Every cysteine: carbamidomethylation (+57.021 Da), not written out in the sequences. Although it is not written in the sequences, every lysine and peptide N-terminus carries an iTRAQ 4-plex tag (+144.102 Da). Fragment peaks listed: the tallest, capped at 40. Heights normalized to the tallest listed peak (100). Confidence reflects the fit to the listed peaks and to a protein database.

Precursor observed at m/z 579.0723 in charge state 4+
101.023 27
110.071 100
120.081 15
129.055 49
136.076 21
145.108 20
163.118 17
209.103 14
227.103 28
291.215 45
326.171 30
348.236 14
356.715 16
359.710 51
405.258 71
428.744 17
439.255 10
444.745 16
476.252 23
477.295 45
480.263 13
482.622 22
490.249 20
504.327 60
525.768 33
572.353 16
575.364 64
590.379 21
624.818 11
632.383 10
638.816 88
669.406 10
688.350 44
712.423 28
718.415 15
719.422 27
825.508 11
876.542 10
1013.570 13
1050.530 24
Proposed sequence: KWDTCAPEVILHAVGGK - 0.99
Elemental formula: C96[13C]9H169N26[15N]3O27S
Calculated mass: 2312.2676 Da
Precursor mass error: -3.3 ppm
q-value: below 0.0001
Precursor neutral mass: 2312.260 Da
Residues whose order the peaks leave open: K1-D3, T4-C5, P7-E8
Matched peaks: 110.07 -> imm. H; 145.11 -> whole tag; 209.10 -> int HA; 227.10 -> int PE; 291.22 -> y1; 326.17 -> int PEV; 348.24 -> y2; 356.72 -> y6 2+; 359.71 -> b3 2+; 405.26 -> y3; 439.26 -> int PEVI; 490.25 -> b5 2+; 504.33 -> y4; 525.77 -> b6 2+; 575.36 -> y5; 632.38 -> y11 2+; 638.82 -> b8 2+; 688.35 -> b9 2+; 712.42 -> y6; 718.42 -> b3; 825.51 -> y7; 1050.53 -> b6

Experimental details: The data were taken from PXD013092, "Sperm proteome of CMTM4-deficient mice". The sample is from Mus musculus. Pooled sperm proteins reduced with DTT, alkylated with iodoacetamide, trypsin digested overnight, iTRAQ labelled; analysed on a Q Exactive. Sample details: material: sperm; itraq mix: Cmtm4 knockout and wild type. Cleavage enzyme: trypsin. Acquired on Q Exactive.